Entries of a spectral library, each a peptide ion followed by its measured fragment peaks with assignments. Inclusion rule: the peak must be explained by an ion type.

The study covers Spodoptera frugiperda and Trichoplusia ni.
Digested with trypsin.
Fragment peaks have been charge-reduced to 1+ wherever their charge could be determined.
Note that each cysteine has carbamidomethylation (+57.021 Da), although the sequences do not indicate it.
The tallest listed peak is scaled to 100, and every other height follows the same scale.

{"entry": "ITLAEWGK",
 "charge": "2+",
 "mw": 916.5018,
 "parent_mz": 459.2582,
 "peak_list": [[129.102, 9, "y1-H2O"], [130.086, 5, "y1-NH3"], [147.113, 9, "y1"], [157.134, 3, "internal LA-CO"], [159.092, 19, "imm. W"], [185.129, 7, "internal LA"], [186.124, 1, "y2-H2O"], [187.144, 69, "a2"], [197.129, 16, "b2-H2O"], [198.130, 2, "b2-H2O isotope"], [201.087, 3, "internal AE"], [204.135, 19, "y2"], [215.139, 36, "b2"], [286.178, 4, "internal TLA"], [288.135, 1, "internal EW-CO"], [310.211, 6, "b3-H2O"], [314.172, 15, "internal LAE"], [316.130, 1, "internal EW"], [372.202, 2, "y3-H2O"], [373.189, 2, "y3-NH3"], [387.164, 3, "internal AEW"], [390.214, 63, "y3"], [415.218, 11, "internal TLAE"], [444.188, 5, "internal AEWG"], [500.253, 4, "internal LAEW"], [501.249, 13, "y4-H2O"], [519.256, 26, "y4"], [590.294, 66, "y5"], [703.378, 100, "y6"], [786.410, 6, "y7-H2O"], [804.427, 95, "y7"]]}
Assignment confidence: 99%

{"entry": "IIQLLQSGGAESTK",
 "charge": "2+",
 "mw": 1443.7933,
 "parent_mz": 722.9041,
 "peak_list": [[129.103, 7, "y1-H2O"], [147.113, 9, "y1"], [199.181, 45, "a2"], [214.157, 7, "internal IQ-CO"], [227.176, 27, "b2"], [242.151, 39, "internal IQ"], [248.162, 7, "y2"], [335.192, 15, "y3"], [355.234, 94, "b3"], [446.226, 5, "y4-H2O"], [464.238, 5, "y4"], [468.321, 34, "b4"], [592.297, 5, "y6"], [600.820, 19, "y12-H2O++"], [649.320, 33, "y7"], [736.350, 91, "y8"], [846.405, 7, "y9-H2O"], [847.375, 43, "y9-NH3"], [864.408, 78, "y9"], [977.488, 100, "y10"], [1090.569, 64, "y11"], [1201.602, 18, "y12-NH3"], [1218.649, 26, "y12"]]}
Assignment confidence: 99%

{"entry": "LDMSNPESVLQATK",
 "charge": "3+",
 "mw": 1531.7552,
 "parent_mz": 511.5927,
 "peak_list": [[129.102, 5, "y1-H2O"], [147.113, 11, "y1"], [199.108, 11, "internal PE-CO"], [201.124, 14, "a2"], [219.080, 10, "internal MS"], [227.103, 28, "internal PE"], [229.119, 18, "b2"], [242.150, 12, "internal LQ"], [247.076, 6, "internal DM"], [248.160, 6, "y2"], [319.197, 20, "y3"], [333.123, 4, "internal MSN"], [360.163, 4, "b3"], [430.232, 4, "y4-NH3"], [447.253, 19, "y4"], [543.223, 15, "b5-H2O"], [560.340, 50, "y5"], [561.234, 18, "b5"], [658.287, 4, "b6"], [659.413, 12, "y6"], [746.441, 100, "y7"], [875.482, 6, "y8"], [954.530, 18, "y9-H2O"], [972.539, 30, "y9"]]}
Assignment confidence: 99%

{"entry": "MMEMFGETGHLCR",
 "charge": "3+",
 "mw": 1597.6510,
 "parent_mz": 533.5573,
 "peak_list": [[120.081, 14, "imm. F"], [175.119, 5, "y1"], [187.072, 3, "internal GE"], [205.097, 4, "internal FG"], [233.096, 21, "internal ME-CO"], [235.094, 36, "a2"], [243.080, 2, "internal ME-H2O"], [251.121, 8, "internal MF-CO"], [261.090, 32, "internal ME"], [263.088, 15, "b2"], [279.118, 2, "internal MF"], [293.150, 2, "y4++"], [321.663, 2, "y5++"], [334.143, 2, "internal FGE"], [335.150, 9, "y2"], [392.132, 14, "b3"], [427.704, 2, "y7-H2O++"], [436.708, 2, "y7++"], [448.235, 13, "y3"], [456.210, 2, "y8-H2O++"], [529.745, 2, "y9-H2O++"], [585.289, 12, "y4"], [642.315, 23, "y5"], [743.364, 48, "y6"], [872.406, 16, "y7"], [911.417, 2, "y8-H2O"], [929.427, 100, "y8"], [1076.495, 99, "y9"], [1207.537, 33, "y10"], [1318.568, 22, "y11-H2O"], [1336.589, 11, "y11"], [1467.619, 13, "y12"]]}
Assignment confidence: 99%